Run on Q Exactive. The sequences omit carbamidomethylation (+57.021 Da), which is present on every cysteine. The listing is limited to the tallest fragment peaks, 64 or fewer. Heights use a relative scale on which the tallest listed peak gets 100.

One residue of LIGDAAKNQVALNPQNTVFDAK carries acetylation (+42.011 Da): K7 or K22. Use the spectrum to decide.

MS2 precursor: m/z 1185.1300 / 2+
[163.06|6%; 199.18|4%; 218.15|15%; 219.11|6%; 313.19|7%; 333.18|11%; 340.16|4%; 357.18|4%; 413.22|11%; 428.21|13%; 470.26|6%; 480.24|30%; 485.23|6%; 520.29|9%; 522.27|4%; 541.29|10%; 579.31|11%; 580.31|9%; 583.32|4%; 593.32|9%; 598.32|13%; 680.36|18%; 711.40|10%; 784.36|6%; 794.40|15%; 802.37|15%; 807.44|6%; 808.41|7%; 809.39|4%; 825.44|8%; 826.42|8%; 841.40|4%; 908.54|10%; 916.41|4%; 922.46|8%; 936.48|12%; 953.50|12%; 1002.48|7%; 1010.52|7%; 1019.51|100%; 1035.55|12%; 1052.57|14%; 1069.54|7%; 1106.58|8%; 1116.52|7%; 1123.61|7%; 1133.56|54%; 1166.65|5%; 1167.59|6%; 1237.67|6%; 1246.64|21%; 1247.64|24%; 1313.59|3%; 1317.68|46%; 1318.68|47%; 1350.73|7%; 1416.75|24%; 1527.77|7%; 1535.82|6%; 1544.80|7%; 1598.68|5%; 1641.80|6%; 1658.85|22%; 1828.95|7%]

Position of the modification: K7. Written out: LIGDAAK(ac)NQVALNPQNTVFDAK. What is seen for y_9 at 1019.51, y_10 at 1133.56 and y_12 at 1317.68 fits K7 and does not fit K22.

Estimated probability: 99%
Identified fragments:
199.18,a_2
218.15,y_2
313.19,int AAK(ac)
333.18,y_3
340.16,int NPQ
357.18,int IGDA
413.22,int K(ac)NQ
428.21,int DAAK(ac)
470.26,b_5
480.24,y_4
541.29,b_6
579.31,y_5
580.31,y_5 iso1
680.36,y_6
711.40,b_7
794.40,y_7
808.41,b_8-NH3
825.44,b_8
922.46,y_8
936.48,b_9-NH3
953.50,b_9
1002.48,y_9-NH3
1010.52,b_19-NH3^2
1019.51,y_9
1052.57,b_10
1106.58,b_11-NH3
1116.52,y_10-NH3
1123.61,b_11
1133.56,y_10
1246.64,y_11
1247.64,y_11 iso1
1317.68,y_12
1318.68,y_12 iso1
1350.73,b_13
1416.75,y_13
1527.77,y_14-NH3
1544.80,y_14
1658.85,y_15
1828.95,y_16